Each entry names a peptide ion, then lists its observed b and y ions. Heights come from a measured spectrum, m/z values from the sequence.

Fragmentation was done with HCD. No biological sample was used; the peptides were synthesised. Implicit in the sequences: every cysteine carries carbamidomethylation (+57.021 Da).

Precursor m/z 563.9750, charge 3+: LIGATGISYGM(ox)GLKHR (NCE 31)
175.119/11 <y1>
227.175/21 <b2>
284.197/11 <b3>
312.178/10 <y2>
355.234/1 <b4>
407.721/1 <y7++>
440.273/5 <y3>
489.253/4 <y8++>
532.769/16 <y9++>
589.311/5 <y10++>
610.378/5 <y5>
617.822/14 <y11++>
668.346/21 <y12++>
703.864/12 <y13++>
732.375/100 <y14++>
757.414/6 <y6>
788.917/9 <y15++>
814.435/11 <y7>
977.499/8 <y8>
1064.531/17 <y9>
1234.636/1 <y11>

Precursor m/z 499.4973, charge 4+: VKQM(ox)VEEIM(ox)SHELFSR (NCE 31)
175.119/20 <y1>
228.171/18 <b2>
252.136/20 <b4++>
262.151/24 <y2>
301.670/5 <b5++>
326.177/3 <y5++>
356.229/18 <b3>
366.191/5 <b6++>
379.190/10 <y9+++>
394.706/37 <y6++>
409.219/46 <y3>
438.222/43 <y7++>
503.265/56 <b4>
511.740/100 <y8++>
522.303/58 <y4>
568.282/86 <y9++>
602.333/30 <b5>
632.638/92 <y15+++>
632.803/92 <y10++>
651.346/95 <y5>
697.324/76 <y11++>
731.376/5 <b6>
746.859/18 <y12++>
788.405/49 <y6>
860.418/4 <b7>
875.437/82 <y7>
1022.472/22 <y8>

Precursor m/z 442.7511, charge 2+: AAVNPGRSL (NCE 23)
132.102/1 <y1>
143.081/11 <b2>
219.134/2 <y2>
242.150/17 <b3>
265.158/10 <y5++>
322.180/11 <y6++>
333.688/1 <b7++>
356.193/12 <b4>
371.714/13 <y7++>
375.235/1 <y3>
377.204/1 <b8++>
407.233/2 <y8++>
432.257/4 <y4>
453.246/1 <b5>
529.309/100 <y5>
643.352/59 <y6>
666.368/1 <b7>
742.421/13 <y7>
753.400/3 <b8>
813.458/1 <y8>

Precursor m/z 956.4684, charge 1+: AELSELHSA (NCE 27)
314.146/94 <y3>
427.230/27 <y4>
530.246/18 <b5>
556.273/14 <y5>
643.330/38 <b6>
780.389/100 <b7>
867.421/54 <b8>

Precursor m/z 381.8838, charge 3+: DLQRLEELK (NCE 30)
147.113/82 <y1>
229.118/13 <b2>
257.143/2 <b4++>
260.197/61 <y2>
389.239/6 <y3>
394.237/19 <y6++>
458.267/100 <y7++>
513.278/10 <b4>
514.809/8 <y8++>
518.282/6 <y4>
631.366/9 <y5>

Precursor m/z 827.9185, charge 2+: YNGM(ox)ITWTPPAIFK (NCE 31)
147.113/9 <y1>
278.114/7 <b2>
294.181/13 <y2>
335.135/17 <b3>
407.265/4 <y3>
478.302/2 <y4>
482.170/14 <b4>
575.355/8 <y5>
595.254/2 <b5>
672.408/100 <y6>
773.456/34 <y7>
959.535/22 <y8>
1060.583/37 <y9>
1173.667/12 <y10>
1377.724/5 <y12>

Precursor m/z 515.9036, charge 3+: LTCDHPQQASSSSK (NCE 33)
147.113/14 <y1>
215.139/13 <b2>
234.145/8 <y2>
321.177/8 <y3>
460.228/11 <y9++>
495.241/11 <y5>
528.757/8 <y10++>
566.278/11 <y6>
586.271/8 <y11++>
666.286/67 <y12++>
716.810/100 <y13++>
919.448/42 <y9>

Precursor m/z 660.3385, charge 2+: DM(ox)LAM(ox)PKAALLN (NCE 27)
133.061/100 <y1>
246.145/61 <y2>
263.070/78 <b2>
359.229/4 <y3>
376.154/50 <b3>
430.266/1 <y4>
445.709/4 <b8++>
447.191/39 <b4>
481.228/22 <b9++>
501.303/1 <y5>
529.307/1 <y10++>
537.770/36 <b10++>
594.226/39 <b5>
594.312/6 <b11++>
602.825/1 <y11++>
629.398/3 <y6>
726.451/59 <y7>
819.374/2 <b7>
873.486/29 <y8>
890.411/4 <b8>
944.523/26 <y9>
961.448/26 <b9>
1057.607/18 <y10>
1074.532/79 <b10>
1187.616/21 <b11>

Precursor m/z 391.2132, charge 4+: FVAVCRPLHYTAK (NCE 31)
147.113/85 <y1>
207.111/27 <y5+++>
218.150/44 <y2>
247.144/13 <b2>
310.164/14 <y5++>
319.198/34 <y3>
482.261/43 <y4>
573.298/100 <y9++>
622.832/61 <y10++>
658.351/29 <y11++>

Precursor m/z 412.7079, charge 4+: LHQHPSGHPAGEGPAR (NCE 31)
175.119/14 <y1>
234.122/8 <b6+++>
251.150/41 <b2>
343.209/9 <y3>
377.696/67 <y8++>
378.188/33 <y12+++>
400.230/45 <y4>
447.720/45 <b8++>
512.247/18 <y15+++>
516.268/11 <b4>
518.252/11 <y11++>
529.273/11 <y5>
566.778/32 <y12++>
586.294/100 <y6>
657.331/47 <y7>
754.384/51 <y8>
757.374/7 <b7>

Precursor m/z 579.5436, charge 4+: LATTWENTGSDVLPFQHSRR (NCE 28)
185.128/35 <b2>
286.176/7 <b3>
309.835/4 <y7+++>
387.224/2 <b4>
464.249/72 <y7++>
500.595/5 <y13+++>
520.791/44 <y8++>
570.325/40 <y9++>
573.303/12 <b5>
627.839/44 <y10++>
643.650/3 <y16+++>
671.355/63 <y11++>
677.333/3 <y17+++>
699.865/100 <y12++>
702.346/6 <b6>
750.389/31 <y13++>
807.411/25 <y14++>
816.389/7 <b7>
871.932/11 <y15++>
964.972/4 <y16++>
1176.517/4 <b11>

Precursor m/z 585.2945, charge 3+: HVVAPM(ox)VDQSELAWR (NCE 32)
175.119/15 <y1>
237.135/17 <b2>
252.650/42 <b5++>
273.163/1 <y4++>
326.168/42 <b6++>
336.203/13 <b3>
361.198/16 <y2>
375.702/5 <b7++>
381.201/1 <y6++>
407.240/100 <b4>
432.235/25 <y3>
433.215/7 <b8++>
497.245/1 <b9++>
504.293/3 <b5>
540.761/4 <b10++>
545.319/31 <y4>
552.278/2 <y9++>
651.328/53 <b6>
661.824/1 <b12++>
674.362/26 <y5>
750.397/9 <b7>
761.394/55 <y6>
865.424/8 <b8>
889.453/34 <y7>
993.482/2 <b9>
1004.480/27 <y8>
1080.514/1 <b10>
1103.548/9 <y9>
1209.557/2 <b11>

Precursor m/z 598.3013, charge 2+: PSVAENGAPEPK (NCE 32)
147.113/9 <y1>
185.092/74 <b2>
244.166/93 <y2>
284.160/40 <b3>
355.198/25 <b4>
456.725/2 <y9++>
470.261/65 <y4>
484.240/12 <b5>
541.298/9 <y5>
655.305/3 <b7>
712.362/42 <y7>
726.342/9 <b8>
823.394/5 <b9>
841.405/48 <y8>
912.442/100 <y9>
952.437/10 <b10>
1011.511/49 <y10>
1098.543/57 <y11>

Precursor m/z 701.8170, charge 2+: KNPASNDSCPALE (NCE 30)
148.060/29 <y1>
243.145/16 <b2>
261.145/100 <y2>
332.182/3 <y3>
340.198/2 <b3>
364.172/5 <b7++>
407.688/9 <b8++>
411.235/20 <b4>
429.234/95 <y4>
487.703/17 <b9++>
498.267/5 <b5>
536.230/23 <b10++>
571.748/28 <b11++>
589.265/8 <y5>
612.310/4 <b6>
628.290/9 <b12++>
676.297/1 <y6>
727.337/11 <b7>
814.369/15 <b8>
974.400/89 <b9>
992.399/1 <y9>
1071.452/1 <b10>
1142.490/72 <b11>
1160.489/6 <y11>
1255.574/3 <b12>